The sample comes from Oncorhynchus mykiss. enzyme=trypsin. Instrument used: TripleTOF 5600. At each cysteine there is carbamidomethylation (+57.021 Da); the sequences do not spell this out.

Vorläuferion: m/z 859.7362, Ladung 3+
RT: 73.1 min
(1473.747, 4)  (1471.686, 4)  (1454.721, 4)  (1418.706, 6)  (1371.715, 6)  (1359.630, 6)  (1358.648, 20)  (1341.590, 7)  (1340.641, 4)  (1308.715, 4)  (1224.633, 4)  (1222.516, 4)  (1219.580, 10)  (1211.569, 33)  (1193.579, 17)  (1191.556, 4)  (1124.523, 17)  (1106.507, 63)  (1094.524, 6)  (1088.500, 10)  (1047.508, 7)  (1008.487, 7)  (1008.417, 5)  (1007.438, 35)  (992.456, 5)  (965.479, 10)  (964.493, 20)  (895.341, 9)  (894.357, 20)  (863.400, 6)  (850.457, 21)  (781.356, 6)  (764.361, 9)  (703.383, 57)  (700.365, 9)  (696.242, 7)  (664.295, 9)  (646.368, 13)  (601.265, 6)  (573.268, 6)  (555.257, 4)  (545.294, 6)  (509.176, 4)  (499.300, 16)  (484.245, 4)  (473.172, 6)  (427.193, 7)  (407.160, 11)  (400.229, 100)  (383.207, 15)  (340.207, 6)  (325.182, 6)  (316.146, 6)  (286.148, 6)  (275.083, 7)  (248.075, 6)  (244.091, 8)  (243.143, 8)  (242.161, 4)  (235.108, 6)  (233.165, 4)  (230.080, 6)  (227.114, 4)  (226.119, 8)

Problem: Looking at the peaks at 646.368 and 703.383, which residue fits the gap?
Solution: Difference 57.015, in line with glycine (G) (residue mass 57.021).

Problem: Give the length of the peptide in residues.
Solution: It has 22 residues.

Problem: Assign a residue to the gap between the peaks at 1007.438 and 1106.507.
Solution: The difference is 99.069, which corresponds to valine (V), residue mass 99.068.

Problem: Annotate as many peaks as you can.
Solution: y4 at 400.229 | y5 at 499.300 | y6 at 646.368 | y7 at 703.383 | y8 at 850.457 | y9 at 964.493 | y10 at 1124.523 | y11 at 1211.569 | y12 at 1358.648 | y13 at 1471.686 | b2 at 244.091 | b3 at 407.160 | b5 at 664.295 | b7 at 894.357 | b8 at 1007.438 | b9 at 1106.507 | b10 at 1219.580 | y3-NH3 at 286.148 | y4-NH3 at 383.207 | y12-H2O at 1340.641 | y12-NH3 at 1341.590 | b9-H2O at 1088.500 | int PAG at 226.119 | int FS at 235.108 | int CN at 275.083

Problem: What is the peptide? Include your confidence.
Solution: NEYKEDDIVLFSCNFGFVPAGR, probability 0.99

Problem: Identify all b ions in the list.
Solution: b2, b3, b5, b7, b8, b9 and b10.